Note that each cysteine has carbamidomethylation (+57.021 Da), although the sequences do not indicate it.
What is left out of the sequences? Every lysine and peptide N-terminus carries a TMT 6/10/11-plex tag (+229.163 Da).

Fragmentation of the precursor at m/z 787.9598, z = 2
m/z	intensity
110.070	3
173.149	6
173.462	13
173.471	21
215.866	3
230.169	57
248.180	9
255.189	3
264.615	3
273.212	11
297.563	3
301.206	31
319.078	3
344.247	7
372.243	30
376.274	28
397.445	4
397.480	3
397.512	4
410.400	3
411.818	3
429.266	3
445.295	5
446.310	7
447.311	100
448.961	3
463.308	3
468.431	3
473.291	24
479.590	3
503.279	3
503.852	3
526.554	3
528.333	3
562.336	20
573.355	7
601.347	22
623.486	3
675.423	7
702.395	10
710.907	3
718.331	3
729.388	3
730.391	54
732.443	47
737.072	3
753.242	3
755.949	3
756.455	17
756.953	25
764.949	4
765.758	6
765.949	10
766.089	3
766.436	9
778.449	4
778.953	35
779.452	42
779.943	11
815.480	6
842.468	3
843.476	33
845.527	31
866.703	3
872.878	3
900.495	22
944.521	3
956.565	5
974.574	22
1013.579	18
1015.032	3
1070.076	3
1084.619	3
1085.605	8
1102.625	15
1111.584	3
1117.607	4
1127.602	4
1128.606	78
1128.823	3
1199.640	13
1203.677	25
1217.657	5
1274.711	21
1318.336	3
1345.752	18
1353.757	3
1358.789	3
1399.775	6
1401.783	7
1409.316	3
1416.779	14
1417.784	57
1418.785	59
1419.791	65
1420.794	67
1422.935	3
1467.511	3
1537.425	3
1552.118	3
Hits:
1. AATQELGLN[Deamidated]AK (confidence 0.99)
PTMs: deamidation on N9 | Formula: C63[13C]8H121N15[15N]2O22 | Theoretical neutral mass: 1573.9081 Da | Bond coverage: 10 of 10 | Source protein: ATP citrate synthase (CTHT_0015970, G0S248) | Organism: Chaetomium thermophilum | Measured neutral mass: 1573.905 Da
Fragment annotation: cleaved tag = 230.169; a(1) = 273.212; b(1) = 301.206; a(2) = 344.247; b(2) = 372.243; y(1) = 376.274; a(3) = 445.295; y(2) = 447.311; b(3) = 473.291; y(3) = 562.336; a(4) = 573.355; b(4) = 601.347; y(4) = 675.423; a(5) = 702.395; b(5) = 730.391; y(5) = 732.443; parent-H2O 2+ = 778.953; parent-NH3 2+ = 779.452; a(6) = 815.480; b(6) = 843.476; y(6) = 845.527; b(7) = 900.495; y(7)-H2O = 956.565; y(7) = 974.574; b(8) = 1013.579; y(8)-H2O = 1084.619; y(8)-NH3 = 1085.605; y(8) = 1102.625; b(9)-NH3 = 1111.584; b(9) = 1128.606; b(10) = 1199.640; y(9) = 1203.677; y(10) = 1274.711

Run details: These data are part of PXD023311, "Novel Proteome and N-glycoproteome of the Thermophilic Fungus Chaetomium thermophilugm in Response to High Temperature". The sample material stems from Thermochaetoides thermophila. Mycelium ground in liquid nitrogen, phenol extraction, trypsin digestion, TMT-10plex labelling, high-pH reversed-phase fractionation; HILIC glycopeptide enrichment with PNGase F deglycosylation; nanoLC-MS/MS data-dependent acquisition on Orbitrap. Recorded for this sample: strain: CGMCC 3.17990; material: mycelium; medium: CCM medium; time: 3 days growth; temperature: 30, 50 and 55 °C mixed in one TMT set; fraction: 14. Digest: trypsin. The peptide ions were fragmented by HCD; the mass spectrometer was Q Exactive Plus.